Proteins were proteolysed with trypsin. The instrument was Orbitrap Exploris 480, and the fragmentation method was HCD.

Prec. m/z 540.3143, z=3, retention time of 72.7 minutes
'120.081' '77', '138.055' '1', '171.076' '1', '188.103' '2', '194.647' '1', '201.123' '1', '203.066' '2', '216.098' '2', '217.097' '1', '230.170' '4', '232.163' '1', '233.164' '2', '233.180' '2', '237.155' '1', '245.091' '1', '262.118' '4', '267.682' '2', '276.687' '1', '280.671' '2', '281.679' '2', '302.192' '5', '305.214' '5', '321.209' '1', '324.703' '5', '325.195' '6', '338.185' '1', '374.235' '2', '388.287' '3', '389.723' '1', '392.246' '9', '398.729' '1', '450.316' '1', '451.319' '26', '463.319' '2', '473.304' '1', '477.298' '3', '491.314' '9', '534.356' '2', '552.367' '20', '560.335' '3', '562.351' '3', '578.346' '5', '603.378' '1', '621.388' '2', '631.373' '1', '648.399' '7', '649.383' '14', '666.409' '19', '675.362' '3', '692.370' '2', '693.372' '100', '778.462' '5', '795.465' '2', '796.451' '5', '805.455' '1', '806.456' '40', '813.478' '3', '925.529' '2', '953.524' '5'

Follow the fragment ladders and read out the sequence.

The neutral mass of the precursor (m/z 540.3143, 3+) is 1617.921 Da.

Take water plus a proton (19.018) as the start and read the y series from the C-terminus:
y1 451.319: +432.301 = K(+304.21)
y2 552.367: +101.048 = T
y3 666.409: +114.042 = N
y4 813.478: +147.069 = F
MH+ exceeds the last y ion by 805.45, corresponding to an unassigned stretch

For the b series, read from the N-terminus and start from a proton (1.007):
b1 392.246: +391.239 = S with the terminal +304.21
b2 491.314: +99.068 = V
b3 578.346: +87.032 = S
b4 693.372: +115.026 = D
b5 806.456: +113.084 = L/I
b6 953.524: +147.068 = F
Gap between the last b ion and the whole peptide (MH+, less water): 647.39 = an unassigned stretch

Record: peptide (tmtpro)-SVSDLFNTK(tmtpro), matched; mass 1617.922 Da, calculated. The steps do not tell L from I, so the letters chosen there are not shown by the ladders.

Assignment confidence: 99%
Annotation: 451.319 (y1); 552.367 (y2); 276.687 (y2(2+)); 666.409 (y3); 813.478 (y4); 392.246 (b1); 491.314 (b2); 578.346 (b3); 693.372 (b4); 806.456 (b5); 953.524 (b6); 534.356 (y2-18); 267.682 (y2-18(2+)); 648.399 (y3-18); 649.383 (y3-17); 324.703 (y3-18(2+)); 325.195 (y3-17(2+)); 795.465 (y4-18); 796.451 (y4-17); 398.729 (y4-17(2+)); 473.304 (b2-18); 560.335 (b3-18); 675.362 (b4-18); 463.319 (a2); 778.462 (a5); 925.529 (a6); 188.103 (int NT-28); 203.066 (int SD); 216.098 (int NT); 262.118 (int FN); 120.081 (imm F); 305.214 (whole tag)